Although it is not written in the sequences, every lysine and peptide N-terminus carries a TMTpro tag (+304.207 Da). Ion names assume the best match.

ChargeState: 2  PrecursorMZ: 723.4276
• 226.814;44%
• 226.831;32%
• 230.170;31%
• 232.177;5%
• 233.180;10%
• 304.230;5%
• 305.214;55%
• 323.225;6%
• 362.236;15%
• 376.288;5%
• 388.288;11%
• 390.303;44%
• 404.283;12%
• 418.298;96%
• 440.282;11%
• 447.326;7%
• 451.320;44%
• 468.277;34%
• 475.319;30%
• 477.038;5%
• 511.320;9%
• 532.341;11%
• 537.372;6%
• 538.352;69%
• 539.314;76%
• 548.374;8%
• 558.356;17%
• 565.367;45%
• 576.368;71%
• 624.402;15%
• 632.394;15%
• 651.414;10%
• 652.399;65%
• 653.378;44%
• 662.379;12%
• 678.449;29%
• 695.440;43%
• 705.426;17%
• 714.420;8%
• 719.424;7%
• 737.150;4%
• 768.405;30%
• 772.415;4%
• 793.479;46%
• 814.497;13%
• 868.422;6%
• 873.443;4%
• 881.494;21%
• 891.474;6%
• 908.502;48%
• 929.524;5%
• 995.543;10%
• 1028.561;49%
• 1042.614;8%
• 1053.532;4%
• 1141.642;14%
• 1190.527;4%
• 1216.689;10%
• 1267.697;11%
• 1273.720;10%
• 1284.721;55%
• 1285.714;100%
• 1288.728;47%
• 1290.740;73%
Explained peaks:
451.320: y1
538.352: y2
653.378: y3
768.405: y4
881.494: y5
1028.561: y6
418.298: b1
565.367: b2
678.449: b3
793.479: b4
908.502: b5
995.543: b6
390.303: a1
537.372: a2
714.420: p-H2O++
305.214: tag ion
Call: IFLDDSK [0.99]
PTMs: only the fixed ones
Elemental formula: C54[13C]14H110N10[15N]4O19
Calculated monoisotopic mass: 1444.8423 Da
Matched intensity: 39%
Backbone bonds with an ion: 6 of 6
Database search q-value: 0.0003
Protein match: Carboxy-terminal processing protease (B9G79_12550, A0A1Z3NA75)
Neutral mass: 1444.841 Da
Likely also present: VLDSYIK (2+), giving b3 632.394, b4 719.424, y4 814.497, y5 929.524, y6 1042.614

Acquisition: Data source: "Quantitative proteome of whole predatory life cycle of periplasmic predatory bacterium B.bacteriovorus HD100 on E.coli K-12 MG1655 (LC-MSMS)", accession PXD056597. The origin of the sample is Bdellovibrio bacteriovorus HD100. Conditions of this sample: strain: HD100 and K-12 MG1655; material: cell pellet; genotype: wild type; medium: Ca/HEPES buffer. Proteins were digested with trypsin. Data were collected on Orbitrap Fusion Lumos.